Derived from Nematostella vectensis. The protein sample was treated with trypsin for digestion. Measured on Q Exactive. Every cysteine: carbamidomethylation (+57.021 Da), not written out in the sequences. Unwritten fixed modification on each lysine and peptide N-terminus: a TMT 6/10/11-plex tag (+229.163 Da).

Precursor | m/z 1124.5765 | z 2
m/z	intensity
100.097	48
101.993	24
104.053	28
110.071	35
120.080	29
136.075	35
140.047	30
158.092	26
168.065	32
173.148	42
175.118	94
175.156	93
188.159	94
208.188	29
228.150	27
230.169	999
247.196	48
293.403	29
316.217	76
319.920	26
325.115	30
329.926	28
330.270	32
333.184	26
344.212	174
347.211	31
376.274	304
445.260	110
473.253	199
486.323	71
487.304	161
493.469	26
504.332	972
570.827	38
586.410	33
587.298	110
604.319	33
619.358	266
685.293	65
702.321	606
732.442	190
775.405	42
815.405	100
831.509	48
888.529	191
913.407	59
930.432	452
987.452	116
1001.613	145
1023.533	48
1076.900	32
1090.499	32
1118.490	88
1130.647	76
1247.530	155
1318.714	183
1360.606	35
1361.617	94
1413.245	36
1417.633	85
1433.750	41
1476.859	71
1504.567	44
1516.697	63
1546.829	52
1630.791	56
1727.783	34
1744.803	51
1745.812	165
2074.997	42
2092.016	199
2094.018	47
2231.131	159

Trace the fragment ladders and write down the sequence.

Converting the precursor at m/z 1124.5765 (2+) to neutral mass gives 2247.138 Da.

y fragments, read from the C-terminus, starting with one water and one proton (19.018):
y1 376.274: +357.256 = K(+229.16)
y2 504.332: +128.058 = Q
y3 619.358: +115.026 = D
y4 732.442: +113.084 = L/I
y5 831.509: +99.067 = V
y6 888.529: +57.020 = G
y7 1001.613: +113.084 = L/I
y8 1130.647: +129.034 = E
y10 1318.714: +188.067 = a gap (could be G + M, or S + T, in either order)
y11 1433.750: +115.036 = D
y12 1546.829: +113.079 = L/I
Delta (MH+ - last y): 701.32 = a gap (residues unknown)

In the b series, reading runs from the N-terminus and begins at a proton (1.007):
b1 344.212: +343.205 = N with the terminal +229.16
b2 473.253: +129.041 = E
b3 587.298: +114.045 = N
b4 702.321: +115.023 = D
b5 815.405: +113.084 = L/I
b6 930.432: +115.027 = D
b7 987.452: +57.020 = G
b8 1118.490: +131.038 = M
b9 1247.530: +129.040 = E
b10 1360.606: +113.076 = L/I
b11 1417.633: +57.027 = G
b12 1516.697: +99.064 = V
b14 1744.803: +228.106 = a gap (could be D + L/I, or E + V, or M + P, in either order)
Remaining mass between the last b ion and MH+ - H2O: 485.33 = a gap (could be K(+229.16) + Q, in either order)

Spectrum assigned to NENDLDGMELGVIDQK (calc. 2247.146 Da). Telling L from I takes more than these masses.

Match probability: 99%
Ion assignments:
104.053,imm M
230.169,cleaved tag
316.217,a1
344.212,b1
376.274,y1
445.260,a2
473.253,b2
486.323,y2-H2O
487.304,y2-NH3
504.332,y2
587.298,b3
619.358,y3
685.293,b4-NH3
702.321,b4
732.442,y4
815.405,b5
831.509,y5
888.529,y6
913.407,b6-NH3
930.432,b6
987.452,b7
1001.613,y7
1090.499,a8
1118.490,b8
1130.647,y8
1247.530,b9
1318.714,y10
1360.606,b10
1417.633,b11
1433.750,y11
1516.697,b12
1546.829,y12
1727.783,b14-NH3
1744.803,b14